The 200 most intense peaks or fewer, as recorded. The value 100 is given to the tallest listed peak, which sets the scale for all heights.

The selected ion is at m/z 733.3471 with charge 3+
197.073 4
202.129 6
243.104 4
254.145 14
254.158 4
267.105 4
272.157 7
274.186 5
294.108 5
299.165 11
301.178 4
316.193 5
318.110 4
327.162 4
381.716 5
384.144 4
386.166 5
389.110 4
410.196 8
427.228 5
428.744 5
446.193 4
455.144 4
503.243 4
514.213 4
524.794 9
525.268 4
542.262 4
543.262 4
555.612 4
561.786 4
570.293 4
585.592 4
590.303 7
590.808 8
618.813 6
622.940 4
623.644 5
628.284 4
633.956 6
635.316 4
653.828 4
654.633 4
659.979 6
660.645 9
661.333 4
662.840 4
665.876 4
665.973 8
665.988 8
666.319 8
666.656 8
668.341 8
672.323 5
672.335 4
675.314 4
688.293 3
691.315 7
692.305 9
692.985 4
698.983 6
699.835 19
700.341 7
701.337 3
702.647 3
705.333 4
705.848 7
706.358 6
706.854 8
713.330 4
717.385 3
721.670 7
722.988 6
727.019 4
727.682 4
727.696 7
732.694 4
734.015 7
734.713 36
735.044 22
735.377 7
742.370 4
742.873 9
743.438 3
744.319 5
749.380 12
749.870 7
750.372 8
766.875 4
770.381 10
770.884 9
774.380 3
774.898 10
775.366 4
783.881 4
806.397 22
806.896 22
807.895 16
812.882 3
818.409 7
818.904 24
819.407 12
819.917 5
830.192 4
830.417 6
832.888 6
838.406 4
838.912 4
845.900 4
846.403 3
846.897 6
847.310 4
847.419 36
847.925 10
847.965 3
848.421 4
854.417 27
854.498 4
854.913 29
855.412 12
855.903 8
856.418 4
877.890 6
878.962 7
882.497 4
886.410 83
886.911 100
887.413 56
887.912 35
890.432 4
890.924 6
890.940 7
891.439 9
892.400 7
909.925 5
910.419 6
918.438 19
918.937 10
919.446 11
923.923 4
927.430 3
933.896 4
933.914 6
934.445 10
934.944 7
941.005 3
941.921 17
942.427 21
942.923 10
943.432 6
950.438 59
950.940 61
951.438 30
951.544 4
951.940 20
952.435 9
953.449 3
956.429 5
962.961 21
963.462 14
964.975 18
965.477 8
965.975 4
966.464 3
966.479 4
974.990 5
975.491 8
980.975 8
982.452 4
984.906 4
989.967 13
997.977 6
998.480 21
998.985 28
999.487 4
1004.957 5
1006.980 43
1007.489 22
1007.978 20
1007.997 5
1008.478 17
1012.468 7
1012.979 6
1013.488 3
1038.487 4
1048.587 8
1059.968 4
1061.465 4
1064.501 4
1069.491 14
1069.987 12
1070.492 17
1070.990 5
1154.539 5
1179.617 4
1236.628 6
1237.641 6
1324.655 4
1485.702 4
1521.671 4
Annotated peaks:
886.911  y14^2+ isotope
886.410  y14^2+
950.940  y15^2+ isotope
950.438  y15^2+
887.413  y14^2+ 2nd isotope
1006.980  y16^2+
887.912  y14^2+ 3rd isotope
951.438  y15^2+ 2nd isotope
998.985  y16-NH3^2+ isotope
1007.489  y16^2+ isotope
806.397  y13^2+
806.896  y13^2+ isotope
998.480  y16-NH3^2+
942.427  y15-NH3^2+ isotope
951.940  y15^2+ 3rd isotope
699.835  y11^2+
918.438  y15-CH4SO^2+
941.921  y15-NH3^2+
749.380  y12^2+
919.446  y15-CH4SO^2+ 2nd isotope
942.923  y15-NH3^2+ 2nd isotope
918.937  y15-CH4SO^2+ isotope
410.196  b4-NH3
700.341  y11^2+ isotope
1012.468  b17^2+
691.315  y11-NH3^2+
943.432  y15-NH3^2+ 3rd isotope
877.890  y14-NH3^2+
997.977  y16-H2O^2+
427.228  b4
1007.997  y16^2+ 2nd isotope
254.158  y2-H2O
999.487  y16-NH3^2+ 2nd isotope
635.316  y10^2+
727.682  prec-NH3^3+
Candidate sequences:
1) ANLQC[+57.0215]NVEM[+15.9949]QAINMHRPR [50%]
2) ANLQC[+57.0215]NVEMQAINM[+15.9949]HRPR [40%]
Neutral mass: 2197.019 Da

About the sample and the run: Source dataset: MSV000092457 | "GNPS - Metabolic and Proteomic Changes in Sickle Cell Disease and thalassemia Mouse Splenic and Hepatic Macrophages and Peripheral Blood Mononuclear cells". Taxonomy: Mus musculus. Sample conditions: material: spleen macrophages; health: beta-thalassemia; genotype: Hbbth3/+ (heterozygous beta1/beta2 globin deletion). Digestion protease: trypsin. Spectra from timsTOF Pro 2.